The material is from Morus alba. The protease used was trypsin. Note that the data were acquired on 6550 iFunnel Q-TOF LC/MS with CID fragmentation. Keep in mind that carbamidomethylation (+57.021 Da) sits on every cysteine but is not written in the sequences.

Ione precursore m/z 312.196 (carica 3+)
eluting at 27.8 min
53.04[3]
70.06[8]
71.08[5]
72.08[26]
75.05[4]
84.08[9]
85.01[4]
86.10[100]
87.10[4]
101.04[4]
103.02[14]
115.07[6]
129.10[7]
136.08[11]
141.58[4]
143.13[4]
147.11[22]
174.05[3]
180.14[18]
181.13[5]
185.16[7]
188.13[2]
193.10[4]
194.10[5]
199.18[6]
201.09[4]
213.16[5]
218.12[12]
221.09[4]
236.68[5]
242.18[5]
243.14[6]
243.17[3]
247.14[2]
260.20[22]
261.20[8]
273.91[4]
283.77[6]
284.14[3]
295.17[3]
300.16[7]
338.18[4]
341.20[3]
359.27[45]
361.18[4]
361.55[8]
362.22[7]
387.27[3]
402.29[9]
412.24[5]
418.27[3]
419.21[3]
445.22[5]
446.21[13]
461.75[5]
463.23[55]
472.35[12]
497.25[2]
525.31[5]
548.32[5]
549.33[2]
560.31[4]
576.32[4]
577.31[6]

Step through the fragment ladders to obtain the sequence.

Precursor (3+) at m/z 312.196: neutral mass 933.566 Da.

y ions read from the C-terminal end; the starting point is water plus a proton (19.018):
y1 147.11: +128.09 = K
y2 260.20: +113.09 = L/I
y3 359.27: +99.07 = V
y4 472.35: +113.08 = L/I
Beyond the last y ion, up to the whole peptide (MH+): 462.22 = a gap that this step does not resolve

The b ions, taken from the N-terminus, build up from a proton (1.007):
b2 243.14: +242.13 = a gap, perhaps E + L/I, or K + N
b3 300.16: +57.02 = G
b4 463.23: +163.07 = Y
b5 576.32: +113.09 = L/I
Final b -> MH+ less water: 340.24 = a gap that this step does not resolve

Together the steps give <gap 242.13>GYLVLK, with each open stretch written as its mass. Leu and Ile weigh the same, so both are written L.

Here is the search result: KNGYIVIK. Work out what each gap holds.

242.13 Da is KN, whose residues add up to 242.138.
Calculated mass 933.565 Da; observed 933.566 Da.

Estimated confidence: confident
Fragment assignments: 147.11 -> y1, 260.20 -> y2, 359.27 -> y3, 180.14 -> y3(2+), 472.35 -> y4, 236.68 -> y4(2+), 243.14 -> b2, 300.16 -> b3, 463.23 -> b4, 576.32 -> b5, 129.10 -> y1-H2O, 243.17 -> y2-NH3, 141.58 -> b3-H2O(2+), 445.22 -> b4-H2O, 446.21 -> b4-NH3, 548.32 -> a5, 193.10 -> internal GY-CO, 213.16 -> internal IV, 221.09 -> internal GY, 72.08 -> immonium V, 86.10 -> immonium L/I, 136.08 -> immonium Y, 87.10 -> immonium L/I 13C